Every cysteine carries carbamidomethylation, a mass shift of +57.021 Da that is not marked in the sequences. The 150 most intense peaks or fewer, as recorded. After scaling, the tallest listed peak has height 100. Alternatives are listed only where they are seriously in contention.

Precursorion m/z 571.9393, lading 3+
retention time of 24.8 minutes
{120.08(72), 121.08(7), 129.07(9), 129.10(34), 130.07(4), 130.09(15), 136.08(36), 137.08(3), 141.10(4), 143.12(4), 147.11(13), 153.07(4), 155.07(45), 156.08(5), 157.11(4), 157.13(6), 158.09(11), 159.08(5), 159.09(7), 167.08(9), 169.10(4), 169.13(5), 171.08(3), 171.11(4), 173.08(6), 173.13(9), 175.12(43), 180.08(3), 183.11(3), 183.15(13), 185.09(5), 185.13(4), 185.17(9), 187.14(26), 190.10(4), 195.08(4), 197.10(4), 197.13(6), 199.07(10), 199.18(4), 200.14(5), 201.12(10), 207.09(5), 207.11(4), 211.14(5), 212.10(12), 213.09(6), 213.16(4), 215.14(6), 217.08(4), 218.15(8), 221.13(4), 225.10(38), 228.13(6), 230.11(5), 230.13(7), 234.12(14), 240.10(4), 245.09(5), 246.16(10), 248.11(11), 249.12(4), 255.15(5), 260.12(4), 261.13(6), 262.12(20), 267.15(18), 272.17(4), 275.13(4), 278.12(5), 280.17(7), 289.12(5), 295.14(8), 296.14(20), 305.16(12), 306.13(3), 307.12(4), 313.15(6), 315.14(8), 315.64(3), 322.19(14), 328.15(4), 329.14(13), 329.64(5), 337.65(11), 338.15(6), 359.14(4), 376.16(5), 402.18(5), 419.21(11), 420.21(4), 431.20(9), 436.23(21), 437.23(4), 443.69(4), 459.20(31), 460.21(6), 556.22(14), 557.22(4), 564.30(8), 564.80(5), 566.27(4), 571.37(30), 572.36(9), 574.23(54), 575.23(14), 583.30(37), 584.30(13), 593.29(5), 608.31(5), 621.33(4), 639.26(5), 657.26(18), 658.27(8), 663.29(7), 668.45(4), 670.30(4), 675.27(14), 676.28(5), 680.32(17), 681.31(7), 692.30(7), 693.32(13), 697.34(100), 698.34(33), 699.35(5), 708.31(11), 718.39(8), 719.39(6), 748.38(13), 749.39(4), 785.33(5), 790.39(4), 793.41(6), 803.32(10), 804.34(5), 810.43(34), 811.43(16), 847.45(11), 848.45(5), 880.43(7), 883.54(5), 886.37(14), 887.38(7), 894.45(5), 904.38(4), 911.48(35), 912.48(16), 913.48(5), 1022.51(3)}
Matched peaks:
y1: 175.12
y2: 322.19
y3: 436.23
y4: 583.30
y5: 697.34
y6: 810.43
y7: 911.48
b2: 225.10
b3: 296.14
b4: 459.20
b5: 574.23
b6: 675.27
b8: 904.38
y1-H2O: 157.11
y1-NH3: 158.09
y2-NH3: 305.16
y3-NH3: 419.21
y4-NH3: 566.27
y5-NH3: 680.32
y6-NH3: 793.41
y7-NH3: 894.45
y8-NH3: 1022.51
b2-H2O: 207.09
b3-H2O: 278.12
b5-H2O: 556.22
b6-H2O: 657.26
b6-H2O++: 329.14
b7-H2O: 785.33
b8-H2O: 886.37
b8-H2O++: 443.69
a2: 197.10
a4: 431.20
internal SA: 159.08
internal TL-CO: 187.14
internal TL-H2O: 197.13
internal DT-H2O: 199.07
internal LN-CO: 200.14
internal TQ-H2O: 212.10
internal TL: 215.14
internal DT: 217.08
internal LN: 228.13
internal TQ: 230.11
internal NF-CO: 234.12
internal NF: 262.12
internal NFN: 376.16
Imm-F: 120.08
Imm-Y: 136.08
Imm-F isotope: 121.08
Imm-Y isotope: 137.08
b6-H2O++ isotope: 329.64
y3-NH3 isotope: 420.21
y3 isotope: 437.23
b4 isotope: 460.21
b5-H2O isotope: 557.22
b5 isotope: 575.23
y4 isotope: 584.30
b6-H2O isotope: 658.27
y5-NH3 isotope: 681.31
y5 isotope: 698.34
y5 2nd isotope: 699.35
y6 isotope: 811.43
b8-H2O isotope: 887.38
y7 isotope: 912.48
y7 2nd isotope: 913.48
Putative peptide: HSAYDTQTLNFNFR
Confidence: 99%
Molecular formula: C76H108N22O24
Monoisotopic mass: 1712.7907 Da
Protein match: Putative TonB-dependent receptor (NITMOv2_0554, A0A0K2G7T3)
Protein positions: 299-312
Observed mass: 1712.796 Da
Residues whose order the peaks leave open: H1-S2

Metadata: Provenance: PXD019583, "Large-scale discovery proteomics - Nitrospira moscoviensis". The sample analysed here came from Nitrospira moscoviensis. Recorded for this sample: strain: M-1; genome: NZ_CP011801.1; material: cells; medium: NOB mineral salts medium with nitrite; setting: membrane bioreactor, steady state; extract: membrane protein fraction (DDM solubilised). Proteolysis: trypsin. Acquisition instrument: Q Exactive.